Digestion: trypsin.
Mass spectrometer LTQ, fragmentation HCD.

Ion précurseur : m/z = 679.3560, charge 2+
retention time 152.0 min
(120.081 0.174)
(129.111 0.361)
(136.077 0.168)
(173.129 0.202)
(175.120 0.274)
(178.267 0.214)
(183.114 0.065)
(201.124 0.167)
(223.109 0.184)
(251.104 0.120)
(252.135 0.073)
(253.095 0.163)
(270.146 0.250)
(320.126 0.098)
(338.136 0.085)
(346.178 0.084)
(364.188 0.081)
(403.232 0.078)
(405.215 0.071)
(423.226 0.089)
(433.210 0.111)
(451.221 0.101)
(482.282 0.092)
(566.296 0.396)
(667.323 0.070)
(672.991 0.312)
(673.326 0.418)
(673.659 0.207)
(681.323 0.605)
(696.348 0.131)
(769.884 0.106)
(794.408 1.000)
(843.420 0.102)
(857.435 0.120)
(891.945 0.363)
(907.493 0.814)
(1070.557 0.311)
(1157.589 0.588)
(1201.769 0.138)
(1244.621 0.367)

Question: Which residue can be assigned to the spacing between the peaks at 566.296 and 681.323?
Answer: The spacing comes out at 115.027. That corresponds to aspartate (D), residue mass 115.027.

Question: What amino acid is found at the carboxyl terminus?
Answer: R (arginine).

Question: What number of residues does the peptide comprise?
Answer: Its length is 11 residues.

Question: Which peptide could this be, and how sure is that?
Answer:
#1 LSSYLLDYIDR | 99%

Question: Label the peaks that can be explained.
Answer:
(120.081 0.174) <?>
(129.111 0.361) <?>
(136.077 0.168) <immonium Y>
(173.129 0.202) <a2>
(175.120 0.274) <y1>
(178.267 0.214) <?>
(183.114 0.065) <b2-H2O>
(201.124 0.167) <b2>
(223.109 0.184) <internal SY-CO>
(251.104 0.120) <internal SY>
(252.135 0.073) <?>
(253.095 0.163) <?>
(270.146 0.250) <b3-H2O>
(320.126 0.098) <internal SSY-H2O>
(338.136 0.085) <internal SSY>
(346.178 0.084) <internal SYL-H2O>
(364.188 0.081) <internal SYL>
(403.232 0.078) <y3>
(405.215 0.071) <?>
(423.226 0.089) <a4>
(433.210 0.111) <b4-H2O>
(451.221 0.101) <b4>
(482.282 0.092) <?>
(566.296 0.396) <y4>
(667.323 0.070) <?>
(672.991 0.312) <?>
(673.326 0.418) <?>
(673.659 0.207) <?>
(681.323 0.605) <y5>
(696.348 0.131) <?>
(769.884 0.106) <?>
(794.408 1.000) <y6>
(843.420 0.102) <?>
(857.435 0.120) <?>
(891.945 0.363) <?>
(907.493 0.814) <y7>
(1070.557 0.311) <y8>
(1157.589 0.588) <y9>
(1201.769 0.138) <?>
(1244.621 0.367) <y10>

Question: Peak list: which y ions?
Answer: y1, y3, y4, y5, y6, y7, y8, y9 and y10.